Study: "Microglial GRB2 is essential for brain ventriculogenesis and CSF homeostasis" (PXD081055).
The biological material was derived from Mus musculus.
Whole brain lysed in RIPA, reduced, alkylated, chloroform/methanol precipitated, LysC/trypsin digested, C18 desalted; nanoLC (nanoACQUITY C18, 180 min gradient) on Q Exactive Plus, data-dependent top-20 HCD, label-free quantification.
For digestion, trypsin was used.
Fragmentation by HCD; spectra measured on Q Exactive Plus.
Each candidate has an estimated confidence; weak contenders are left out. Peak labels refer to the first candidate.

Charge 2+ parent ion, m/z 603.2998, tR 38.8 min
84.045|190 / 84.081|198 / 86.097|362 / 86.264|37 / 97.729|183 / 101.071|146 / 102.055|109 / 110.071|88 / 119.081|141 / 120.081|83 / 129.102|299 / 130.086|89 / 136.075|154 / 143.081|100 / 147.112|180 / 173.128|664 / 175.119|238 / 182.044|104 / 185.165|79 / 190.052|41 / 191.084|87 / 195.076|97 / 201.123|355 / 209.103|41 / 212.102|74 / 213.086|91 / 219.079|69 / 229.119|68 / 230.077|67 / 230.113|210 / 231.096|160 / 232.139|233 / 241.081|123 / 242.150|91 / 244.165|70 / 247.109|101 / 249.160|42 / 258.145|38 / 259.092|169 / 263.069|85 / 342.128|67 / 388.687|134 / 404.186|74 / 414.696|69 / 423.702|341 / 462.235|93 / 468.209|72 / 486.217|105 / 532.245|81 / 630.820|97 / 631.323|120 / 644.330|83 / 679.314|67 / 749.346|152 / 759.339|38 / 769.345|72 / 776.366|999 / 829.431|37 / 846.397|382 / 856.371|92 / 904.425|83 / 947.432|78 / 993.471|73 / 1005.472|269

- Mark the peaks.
  y1: 175.12
y2: 232.14
y4: 404.19
y5: 532.25
y6: 679.31
y7: 776.37
y7 2+: 388.69
y8: 904.43
y9: 1005.47
b2: 201.12
y7-NH3: 759.34
a2: 173.13
int GDG: 230.08
imm. Q-NH3: 84.05
imm. Q: 101.07
imm. F: 120.08

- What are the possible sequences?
  TVTQPFQGDGR (0.99)

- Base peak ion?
  m/z 776.366 is assigned as y7, that is, the last 7 residues (PFQGDGR), charge 1+.